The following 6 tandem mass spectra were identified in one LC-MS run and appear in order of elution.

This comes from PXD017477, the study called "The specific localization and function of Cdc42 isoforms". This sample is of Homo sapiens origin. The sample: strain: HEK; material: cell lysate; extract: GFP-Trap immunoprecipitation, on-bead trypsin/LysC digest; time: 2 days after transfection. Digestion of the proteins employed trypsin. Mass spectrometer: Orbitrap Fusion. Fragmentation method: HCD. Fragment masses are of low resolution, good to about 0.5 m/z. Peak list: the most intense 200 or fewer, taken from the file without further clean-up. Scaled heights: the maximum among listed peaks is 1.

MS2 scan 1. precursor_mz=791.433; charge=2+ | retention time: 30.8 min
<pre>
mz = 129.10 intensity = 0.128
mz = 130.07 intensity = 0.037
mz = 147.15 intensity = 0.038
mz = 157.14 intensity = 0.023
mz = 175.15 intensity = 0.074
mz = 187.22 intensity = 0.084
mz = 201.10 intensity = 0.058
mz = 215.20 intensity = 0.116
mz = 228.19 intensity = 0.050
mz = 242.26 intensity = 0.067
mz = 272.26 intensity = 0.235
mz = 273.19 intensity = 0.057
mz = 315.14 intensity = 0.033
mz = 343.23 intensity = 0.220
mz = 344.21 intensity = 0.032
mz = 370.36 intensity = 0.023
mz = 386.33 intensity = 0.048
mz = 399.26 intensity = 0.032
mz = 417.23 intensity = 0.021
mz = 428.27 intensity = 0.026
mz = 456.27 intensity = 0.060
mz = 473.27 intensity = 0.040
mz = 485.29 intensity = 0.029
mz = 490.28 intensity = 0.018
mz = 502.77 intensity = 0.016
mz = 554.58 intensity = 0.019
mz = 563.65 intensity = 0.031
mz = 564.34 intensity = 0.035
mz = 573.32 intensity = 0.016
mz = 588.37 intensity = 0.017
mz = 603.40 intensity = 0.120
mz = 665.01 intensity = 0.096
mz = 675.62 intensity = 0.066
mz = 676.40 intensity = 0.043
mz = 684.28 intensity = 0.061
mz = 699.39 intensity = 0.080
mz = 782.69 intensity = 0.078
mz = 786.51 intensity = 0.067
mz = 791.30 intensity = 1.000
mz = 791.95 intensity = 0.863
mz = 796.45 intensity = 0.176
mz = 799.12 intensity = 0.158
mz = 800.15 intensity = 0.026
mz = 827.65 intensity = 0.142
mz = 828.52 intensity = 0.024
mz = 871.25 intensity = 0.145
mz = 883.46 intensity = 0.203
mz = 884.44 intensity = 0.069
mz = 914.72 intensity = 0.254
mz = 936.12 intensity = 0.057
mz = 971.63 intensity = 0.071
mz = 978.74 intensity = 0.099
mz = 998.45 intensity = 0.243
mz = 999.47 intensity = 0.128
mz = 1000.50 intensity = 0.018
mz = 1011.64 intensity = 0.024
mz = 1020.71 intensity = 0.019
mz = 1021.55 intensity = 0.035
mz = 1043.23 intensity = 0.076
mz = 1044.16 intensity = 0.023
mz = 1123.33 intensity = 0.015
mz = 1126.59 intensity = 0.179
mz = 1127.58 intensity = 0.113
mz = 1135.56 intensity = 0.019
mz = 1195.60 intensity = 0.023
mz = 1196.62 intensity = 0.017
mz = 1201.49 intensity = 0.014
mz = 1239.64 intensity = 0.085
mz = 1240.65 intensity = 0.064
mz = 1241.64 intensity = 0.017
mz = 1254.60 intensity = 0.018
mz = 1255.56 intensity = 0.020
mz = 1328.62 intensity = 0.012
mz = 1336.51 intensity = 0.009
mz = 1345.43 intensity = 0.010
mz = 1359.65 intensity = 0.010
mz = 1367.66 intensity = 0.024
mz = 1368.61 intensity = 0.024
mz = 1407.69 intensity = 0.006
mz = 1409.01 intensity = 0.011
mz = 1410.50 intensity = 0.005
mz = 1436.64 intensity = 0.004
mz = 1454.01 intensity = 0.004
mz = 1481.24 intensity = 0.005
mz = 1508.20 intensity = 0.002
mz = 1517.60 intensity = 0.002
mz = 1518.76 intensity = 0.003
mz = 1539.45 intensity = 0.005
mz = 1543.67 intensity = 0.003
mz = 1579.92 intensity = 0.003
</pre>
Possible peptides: {"TLQIKDSPPEVAGAR": "very high"}
Peaks accounted for:
  157.14 y1-H2O
  175.15 y1
  187.22 a2
  215.20 b2
  228.19 y2-H2O
  315.14 a3
  343.23 b3
  428.27 a4
  456.27 b4
  473.27 y5
  675.62 y13-H2O²⁺
  684.28 y13²⁺
  699.39 y7 or b6
  782.69 p-H2O²⁺
  786.51 b7
  796.45 y8
  883.46 y9
  884.44 y9 isotope
  998.45 y10
  999.47 y10 isotope
  1126.59 y11
  1127.58 y11 isotope
  1239.64 y12
  1240.65 y12 isotope
  1367.66 y13
  1368.61 y13 isotope
  1407.69 b14

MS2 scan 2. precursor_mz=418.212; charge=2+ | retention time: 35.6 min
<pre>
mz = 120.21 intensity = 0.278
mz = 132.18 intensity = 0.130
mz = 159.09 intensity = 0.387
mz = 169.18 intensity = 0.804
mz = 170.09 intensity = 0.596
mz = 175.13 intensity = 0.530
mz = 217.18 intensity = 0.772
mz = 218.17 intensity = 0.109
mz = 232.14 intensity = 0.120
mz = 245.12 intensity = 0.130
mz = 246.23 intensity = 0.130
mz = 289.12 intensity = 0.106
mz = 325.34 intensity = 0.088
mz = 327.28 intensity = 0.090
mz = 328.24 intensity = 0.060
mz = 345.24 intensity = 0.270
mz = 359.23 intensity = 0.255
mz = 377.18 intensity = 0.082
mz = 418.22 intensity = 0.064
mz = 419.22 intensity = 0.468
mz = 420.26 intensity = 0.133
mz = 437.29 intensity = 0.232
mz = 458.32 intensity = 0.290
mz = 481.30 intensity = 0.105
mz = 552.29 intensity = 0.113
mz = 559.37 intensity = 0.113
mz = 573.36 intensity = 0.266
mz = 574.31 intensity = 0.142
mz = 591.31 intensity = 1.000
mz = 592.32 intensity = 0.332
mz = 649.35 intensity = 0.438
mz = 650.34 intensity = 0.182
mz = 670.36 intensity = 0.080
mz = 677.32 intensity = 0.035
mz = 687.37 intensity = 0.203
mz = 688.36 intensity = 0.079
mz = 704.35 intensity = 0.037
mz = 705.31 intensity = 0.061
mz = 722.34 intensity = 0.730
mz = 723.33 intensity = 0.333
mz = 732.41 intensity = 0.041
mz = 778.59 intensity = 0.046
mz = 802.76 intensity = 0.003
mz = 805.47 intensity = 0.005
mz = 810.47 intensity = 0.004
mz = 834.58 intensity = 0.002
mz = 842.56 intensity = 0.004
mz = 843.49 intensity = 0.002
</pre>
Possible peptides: {"MLECIAR": "high"}
Peaks accounted for:
  175.13 y1
  217.18 a2
  245.12 b2
  359.23 y3
  591.31 y5
  592.32 y5 isotope
  687.37 y6-NH3
  688.36 y6-NH3 isotope
  704.35 y6

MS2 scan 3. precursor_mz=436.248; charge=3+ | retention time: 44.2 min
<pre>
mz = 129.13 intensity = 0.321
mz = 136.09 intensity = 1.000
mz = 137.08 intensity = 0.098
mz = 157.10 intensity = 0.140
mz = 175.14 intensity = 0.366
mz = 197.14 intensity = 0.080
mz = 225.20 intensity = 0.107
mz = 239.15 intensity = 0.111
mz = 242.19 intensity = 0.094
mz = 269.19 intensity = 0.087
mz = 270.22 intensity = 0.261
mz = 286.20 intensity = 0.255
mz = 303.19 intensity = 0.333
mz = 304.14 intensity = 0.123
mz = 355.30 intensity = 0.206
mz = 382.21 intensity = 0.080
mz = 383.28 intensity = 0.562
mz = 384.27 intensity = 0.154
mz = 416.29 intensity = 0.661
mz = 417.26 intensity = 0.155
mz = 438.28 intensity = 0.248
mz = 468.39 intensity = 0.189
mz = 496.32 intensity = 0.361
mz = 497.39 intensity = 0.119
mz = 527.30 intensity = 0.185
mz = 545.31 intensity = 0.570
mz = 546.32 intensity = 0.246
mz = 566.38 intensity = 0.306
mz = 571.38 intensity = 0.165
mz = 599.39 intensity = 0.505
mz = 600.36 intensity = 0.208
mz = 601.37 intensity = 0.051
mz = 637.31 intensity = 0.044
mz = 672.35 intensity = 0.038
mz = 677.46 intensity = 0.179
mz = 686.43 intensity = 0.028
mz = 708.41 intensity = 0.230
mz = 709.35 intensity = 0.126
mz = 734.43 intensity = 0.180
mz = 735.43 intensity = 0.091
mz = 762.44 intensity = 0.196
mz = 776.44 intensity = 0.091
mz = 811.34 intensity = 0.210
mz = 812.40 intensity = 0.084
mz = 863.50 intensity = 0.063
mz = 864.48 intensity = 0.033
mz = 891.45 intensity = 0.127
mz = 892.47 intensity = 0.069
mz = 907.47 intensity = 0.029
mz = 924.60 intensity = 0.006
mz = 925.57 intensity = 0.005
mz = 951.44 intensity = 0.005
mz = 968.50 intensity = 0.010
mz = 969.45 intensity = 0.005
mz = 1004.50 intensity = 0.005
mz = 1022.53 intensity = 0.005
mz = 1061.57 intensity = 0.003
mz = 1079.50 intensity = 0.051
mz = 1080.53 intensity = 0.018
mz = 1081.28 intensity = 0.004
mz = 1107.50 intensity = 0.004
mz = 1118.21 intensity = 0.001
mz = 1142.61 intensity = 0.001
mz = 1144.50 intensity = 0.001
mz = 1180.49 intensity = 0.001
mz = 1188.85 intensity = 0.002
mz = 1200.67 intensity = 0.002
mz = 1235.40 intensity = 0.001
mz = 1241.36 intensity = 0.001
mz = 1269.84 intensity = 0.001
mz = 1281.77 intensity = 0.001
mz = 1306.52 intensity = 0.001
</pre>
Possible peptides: {"RLILCYEIQR": "high"}
Peaks accounted for:
  129.13 a1
  136.09 Imm-Y
  157.10 y1-H2O
  175.14 y1
  242.19 a2
  270.22 b2
  286.20 y2-NH3
  303.19 y2
  355.30 a3
  382.21 b6²⁺
  383.28 b3
  384.27 b3 isotope
  416.29 y3
  417.26 y3 isotope
  468.39 a4
  496.32 b4
  497.39 b4 isotope
  527.30 y4-H2O
  545.31 y4
  546.32 y4 isotope
  599.39 b5
  600.36 b5 isotope
  708.41 y5
  709.35 y5 isotope
  762.44 b6
  811.34 y6
  812.40 y6 isotope
  863.50 a7
  891.45 b7
  892.47 b7 isotope
  907.47 y7-NH3

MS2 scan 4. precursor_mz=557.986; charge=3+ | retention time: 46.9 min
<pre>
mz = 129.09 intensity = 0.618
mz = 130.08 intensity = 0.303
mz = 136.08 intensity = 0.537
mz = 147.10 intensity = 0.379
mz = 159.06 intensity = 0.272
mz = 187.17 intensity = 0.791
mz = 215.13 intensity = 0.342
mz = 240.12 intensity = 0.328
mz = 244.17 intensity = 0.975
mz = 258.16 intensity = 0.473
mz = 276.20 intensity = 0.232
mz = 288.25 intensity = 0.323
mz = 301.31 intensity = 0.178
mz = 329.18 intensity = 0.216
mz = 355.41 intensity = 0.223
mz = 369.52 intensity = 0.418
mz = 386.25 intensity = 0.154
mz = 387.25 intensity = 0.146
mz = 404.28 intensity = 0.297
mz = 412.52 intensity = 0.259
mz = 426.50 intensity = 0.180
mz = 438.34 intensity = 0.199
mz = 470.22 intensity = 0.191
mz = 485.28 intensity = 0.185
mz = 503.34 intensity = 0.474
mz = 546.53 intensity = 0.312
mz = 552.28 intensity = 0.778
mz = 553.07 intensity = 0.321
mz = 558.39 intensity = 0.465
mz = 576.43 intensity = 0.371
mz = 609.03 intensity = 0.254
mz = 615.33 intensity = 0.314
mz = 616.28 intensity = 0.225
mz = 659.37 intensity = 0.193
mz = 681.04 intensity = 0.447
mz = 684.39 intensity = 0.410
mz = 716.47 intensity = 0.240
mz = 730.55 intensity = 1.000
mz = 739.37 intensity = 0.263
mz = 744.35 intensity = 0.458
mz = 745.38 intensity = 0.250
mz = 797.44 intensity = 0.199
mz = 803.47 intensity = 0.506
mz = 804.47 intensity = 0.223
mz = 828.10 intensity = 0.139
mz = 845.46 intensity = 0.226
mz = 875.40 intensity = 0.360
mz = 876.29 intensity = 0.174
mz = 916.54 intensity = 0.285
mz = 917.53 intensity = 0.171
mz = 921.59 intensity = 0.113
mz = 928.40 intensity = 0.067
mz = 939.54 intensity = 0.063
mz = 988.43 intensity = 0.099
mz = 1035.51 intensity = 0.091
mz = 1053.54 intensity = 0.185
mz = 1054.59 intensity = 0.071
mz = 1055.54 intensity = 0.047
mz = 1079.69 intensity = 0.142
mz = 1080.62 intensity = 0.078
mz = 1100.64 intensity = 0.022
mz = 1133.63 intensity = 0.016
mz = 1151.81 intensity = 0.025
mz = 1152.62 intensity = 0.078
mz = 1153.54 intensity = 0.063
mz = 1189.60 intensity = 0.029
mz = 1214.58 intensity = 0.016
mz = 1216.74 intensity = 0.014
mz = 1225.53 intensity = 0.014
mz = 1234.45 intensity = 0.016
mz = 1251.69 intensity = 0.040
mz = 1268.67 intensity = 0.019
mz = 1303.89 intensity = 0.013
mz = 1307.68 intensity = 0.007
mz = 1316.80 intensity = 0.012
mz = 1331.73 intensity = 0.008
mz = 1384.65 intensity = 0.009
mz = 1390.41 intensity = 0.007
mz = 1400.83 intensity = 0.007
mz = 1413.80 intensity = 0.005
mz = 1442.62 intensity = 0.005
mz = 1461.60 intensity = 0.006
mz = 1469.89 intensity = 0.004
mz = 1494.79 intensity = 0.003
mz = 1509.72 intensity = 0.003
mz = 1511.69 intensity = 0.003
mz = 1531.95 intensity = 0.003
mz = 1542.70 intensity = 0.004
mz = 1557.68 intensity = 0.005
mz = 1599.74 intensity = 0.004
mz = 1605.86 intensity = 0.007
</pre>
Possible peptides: {"QTLLHYISNVVKEK": "very high"}
Peaks accounted for:
  129.09 y1-H2O
  136.08 Imm-Y
  147.10 y1
  276.20 y2
  386.25 y3-H2O
  404.28 y3
  426.50 b7-H2O²⁺
  470.22 b8-NH3²⁺ or b8-H2O²⁺
  485.28 y4-H2O
  503.34 y4
  552.28 p-H2O³⁺
  576.43 b10-H2O²⁺ or b5-NH3
  609.03 y10²⁺
  716.47 y6
  739.37 b6-NH3
  803.47 y7
  804.47 y7 isotope
  916.54 y8
  917.53 y8 isotope
  939.54 b8-NH3
  1053.54 b9-NH3
  1054.59 b9-NH3 isotope
  1079.69 y9
  1080.62 y9 isotope
  1151.81 b10-H2O
  1152.62 b10-NH3
  1153.54 b10-NH3 isotope
  1216.74 y10
  1251.69 b11-NH3
  1268.67 b11

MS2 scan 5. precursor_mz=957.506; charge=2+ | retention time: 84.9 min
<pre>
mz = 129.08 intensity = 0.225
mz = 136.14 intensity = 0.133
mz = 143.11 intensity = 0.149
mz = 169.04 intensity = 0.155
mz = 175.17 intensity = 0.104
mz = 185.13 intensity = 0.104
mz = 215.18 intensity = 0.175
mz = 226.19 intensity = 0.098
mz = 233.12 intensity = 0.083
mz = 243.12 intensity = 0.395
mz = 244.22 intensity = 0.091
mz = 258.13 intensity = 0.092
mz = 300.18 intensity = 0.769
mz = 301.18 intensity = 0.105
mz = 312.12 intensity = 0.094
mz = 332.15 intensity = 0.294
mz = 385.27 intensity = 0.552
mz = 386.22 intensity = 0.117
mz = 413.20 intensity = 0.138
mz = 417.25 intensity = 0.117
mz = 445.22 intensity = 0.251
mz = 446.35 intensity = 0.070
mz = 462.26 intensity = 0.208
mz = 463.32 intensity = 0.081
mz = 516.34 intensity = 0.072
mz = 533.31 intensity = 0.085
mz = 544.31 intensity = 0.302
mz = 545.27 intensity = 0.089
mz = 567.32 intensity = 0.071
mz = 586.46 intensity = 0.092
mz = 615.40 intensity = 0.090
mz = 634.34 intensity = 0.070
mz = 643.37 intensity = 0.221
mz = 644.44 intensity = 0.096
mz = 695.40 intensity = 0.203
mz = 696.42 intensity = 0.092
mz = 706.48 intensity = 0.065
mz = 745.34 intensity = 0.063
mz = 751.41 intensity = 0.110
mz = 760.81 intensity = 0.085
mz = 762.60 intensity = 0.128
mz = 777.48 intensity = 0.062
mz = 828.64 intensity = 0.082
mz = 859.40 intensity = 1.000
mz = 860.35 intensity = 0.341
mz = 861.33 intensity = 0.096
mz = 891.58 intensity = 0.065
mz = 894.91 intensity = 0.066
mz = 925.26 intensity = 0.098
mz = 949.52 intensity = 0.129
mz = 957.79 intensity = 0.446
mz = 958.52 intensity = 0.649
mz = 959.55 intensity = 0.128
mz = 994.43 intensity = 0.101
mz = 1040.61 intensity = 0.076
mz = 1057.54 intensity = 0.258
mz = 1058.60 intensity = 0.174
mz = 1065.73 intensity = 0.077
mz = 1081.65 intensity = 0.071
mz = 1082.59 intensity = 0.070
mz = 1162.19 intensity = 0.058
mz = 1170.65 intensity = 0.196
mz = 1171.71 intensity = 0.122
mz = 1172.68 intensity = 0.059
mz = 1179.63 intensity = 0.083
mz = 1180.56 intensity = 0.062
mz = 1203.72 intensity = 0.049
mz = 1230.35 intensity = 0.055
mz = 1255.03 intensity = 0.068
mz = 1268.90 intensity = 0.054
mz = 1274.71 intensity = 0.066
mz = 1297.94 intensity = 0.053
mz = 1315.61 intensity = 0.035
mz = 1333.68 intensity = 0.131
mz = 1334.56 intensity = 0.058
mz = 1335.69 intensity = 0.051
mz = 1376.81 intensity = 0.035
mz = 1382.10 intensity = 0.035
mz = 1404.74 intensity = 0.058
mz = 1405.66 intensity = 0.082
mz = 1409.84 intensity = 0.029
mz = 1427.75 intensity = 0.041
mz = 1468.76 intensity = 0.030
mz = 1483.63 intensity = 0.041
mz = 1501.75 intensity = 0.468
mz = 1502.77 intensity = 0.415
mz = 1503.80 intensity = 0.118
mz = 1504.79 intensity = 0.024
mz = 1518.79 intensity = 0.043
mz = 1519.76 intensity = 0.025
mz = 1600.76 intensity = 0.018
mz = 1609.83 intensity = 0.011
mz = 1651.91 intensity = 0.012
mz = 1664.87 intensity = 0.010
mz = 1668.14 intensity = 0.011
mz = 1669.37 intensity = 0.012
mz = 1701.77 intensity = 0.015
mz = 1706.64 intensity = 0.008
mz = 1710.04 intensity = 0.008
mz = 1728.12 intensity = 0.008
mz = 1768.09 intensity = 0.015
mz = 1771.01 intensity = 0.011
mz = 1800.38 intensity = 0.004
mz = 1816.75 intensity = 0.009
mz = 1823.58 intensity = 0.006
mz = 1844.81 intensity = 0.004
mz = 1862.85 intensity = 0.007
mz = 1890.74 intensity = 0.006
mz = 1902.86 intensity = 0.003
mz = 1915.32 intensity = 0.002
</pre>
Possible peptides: {"LEGIPAYIVVPQTAPDCK": "high"}
Peaks accounted for:
  129.08 y1-H2O
  136.14 Imm-Y
  215.18 a2
  233.12 y2-NH3
  243.12 b2
  300.18 b3
  385.27 a4
  413.20 b4
  445.22 y4-NH3
  446.35 y4-NH3 isotope
  462.26 y4
  463.32 y4 isotope
  516.34 y5-NH3
  533.31 y5
  634.34 y6
  745.34 y7-NH3
  751.41 y14²⁺
  859.40 y8
  860.35 y8 isotope
  1040.61 y10-NH3
  1057.54 y10
  1058.60 y10 isotope
  1170.65 y11
  1171.71 y11 isotope
  1315.61 y12-H2O
  1333.68 y12
  1334.56 y12 isotope
  1404.74 y13
  1483.63 y14-H2O
  1501.75 y14
  1502.77 y14 isotope
  1664.87 b16

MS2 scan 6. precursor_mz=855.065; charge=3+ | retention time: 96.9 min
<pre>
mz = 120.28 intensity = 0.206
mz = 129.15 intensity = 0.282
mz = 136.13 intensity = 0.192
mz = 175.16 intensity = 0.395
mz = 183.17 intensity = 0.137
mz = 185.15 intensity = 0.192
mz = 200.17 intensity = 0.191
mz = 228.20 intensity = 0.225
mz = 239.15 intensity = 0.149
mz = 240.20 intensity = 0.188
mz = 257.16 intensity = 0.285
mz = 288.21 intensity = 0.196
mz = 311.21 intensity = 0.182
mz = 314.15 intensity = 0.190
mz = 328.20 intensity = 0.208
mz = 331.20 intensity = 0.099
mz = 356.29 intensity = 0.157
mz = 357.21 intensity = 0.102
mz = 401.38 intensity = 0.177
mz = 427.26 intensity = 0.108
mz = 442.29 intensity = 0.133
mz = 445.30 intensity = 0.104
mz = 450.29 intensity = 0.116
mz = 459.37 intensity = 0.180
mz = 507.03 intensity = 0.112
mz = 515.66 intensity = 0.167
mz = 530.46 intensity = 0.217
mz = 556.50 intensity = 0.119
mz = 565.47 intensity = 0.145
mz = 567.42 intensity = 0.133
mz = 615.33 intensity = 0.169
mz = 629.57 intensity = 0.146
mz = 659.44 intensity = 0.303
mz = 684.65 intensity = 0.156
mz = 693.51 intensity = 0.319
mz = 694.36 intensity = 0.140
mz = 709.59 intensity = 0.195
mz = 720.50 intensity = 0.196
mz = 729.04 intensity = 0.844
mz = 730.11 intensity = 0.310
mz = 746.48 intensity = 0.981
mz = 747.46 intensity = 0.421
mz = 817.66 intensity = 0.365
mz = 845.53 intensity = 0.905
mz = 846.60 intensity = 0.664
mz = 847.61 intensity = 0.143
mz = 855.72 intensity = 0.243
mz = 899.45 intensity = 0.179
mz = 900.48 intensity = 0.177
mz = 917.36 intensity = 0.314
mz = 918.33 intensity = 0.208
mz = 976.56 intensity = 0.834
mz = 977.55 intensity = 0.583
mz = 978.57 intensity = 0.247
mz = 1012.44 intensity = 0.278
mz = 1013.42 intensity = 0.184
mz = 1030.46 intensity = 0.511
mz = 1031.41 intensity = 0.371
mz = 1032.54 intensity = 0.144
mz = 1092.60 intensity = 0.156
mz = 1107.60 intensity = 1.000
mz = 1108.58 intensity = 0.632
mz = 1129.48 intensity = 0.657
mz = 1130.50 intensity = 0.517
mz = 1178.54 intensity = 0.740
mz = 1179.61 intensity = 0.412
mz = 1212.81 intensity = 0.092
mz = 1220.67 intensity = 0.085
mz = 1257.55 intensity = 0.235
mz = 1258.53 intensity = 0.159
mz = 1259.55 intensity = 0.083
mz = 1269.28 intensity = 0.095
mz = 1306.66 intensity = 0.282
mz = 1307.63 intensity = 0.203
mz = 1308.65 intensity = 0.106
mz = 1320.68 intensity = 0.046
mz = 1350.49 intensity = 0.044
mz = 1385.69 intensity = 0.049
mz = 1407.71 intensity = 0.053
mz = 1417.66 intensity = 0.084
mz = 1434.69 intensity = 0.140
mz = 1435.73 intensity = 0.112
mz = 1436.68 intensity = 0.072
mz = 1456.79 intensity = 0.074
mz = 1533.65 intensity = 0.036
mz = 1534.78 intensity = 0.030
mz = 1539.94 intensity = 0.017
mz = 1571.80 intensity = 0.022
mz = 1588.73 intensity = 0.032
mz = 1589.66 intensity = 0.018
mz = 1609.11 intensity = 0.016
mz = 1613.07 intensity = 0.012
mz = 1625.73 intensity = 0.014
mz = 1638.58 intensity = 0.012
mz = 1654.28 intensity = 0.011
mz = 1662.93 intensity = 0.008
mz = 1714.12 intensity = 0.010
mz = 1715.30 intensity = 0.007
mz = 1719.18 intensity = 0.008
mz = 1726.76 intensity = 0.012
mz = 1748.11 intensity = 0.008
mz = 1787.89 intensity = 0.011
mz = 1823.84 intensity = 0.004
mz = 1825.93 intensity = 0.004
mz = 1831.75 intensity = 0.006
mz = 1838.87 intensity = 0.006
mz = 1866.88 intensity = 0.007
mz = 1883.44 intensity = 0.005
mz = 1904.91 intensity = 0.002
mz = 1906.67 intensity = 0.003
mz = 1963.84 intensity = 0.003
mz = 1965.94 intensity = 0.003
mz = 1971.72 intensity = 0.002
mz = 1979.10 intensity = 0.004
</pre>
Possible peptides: {"NMCEHSNTLVQQAMMVSEELIR": "high"}
Peaks accounted for:
  175.16 y1
  228.20 b2-H2O
  288.21 y2
  331.20 b3-H2O
  401.38 y3
  459.37 b8²⁺
  515.66 b9²⁺
  530.46 y4
  565.47 b10²⁺
  615.33 b5
  629.57 b11²⁺
  659.44 y5
  693.51 b12²⁺
  729.04 b13²⁺
  746.48 y6
  747.46 y6 isotope
  845.53 y7
  899.45 b8-H2O
  917.36 b8
  918.33 b8 isotope
  976.56 y8
  977.55 y8 isotope
  1012.44 b9-H2O
  1030.46 b9
  1031.41 b9 isotope
  1107.60 y9
  1108.58 y9 isotope
  1129.48 b10
  1130.50 b10 isotope
  1178.54 y10
  1179.61 y10 isotope
  1257.55 b11
  1258.53 b11 isotope
  1306.66 y11
  1307.63 y11 isotope
  1385.69 b12
  1434.69 y12
  1435.73 y12 isotope
  1456.79 b13
  1533.65 y13
  1534.78 y13 isotope
  1904.91 b17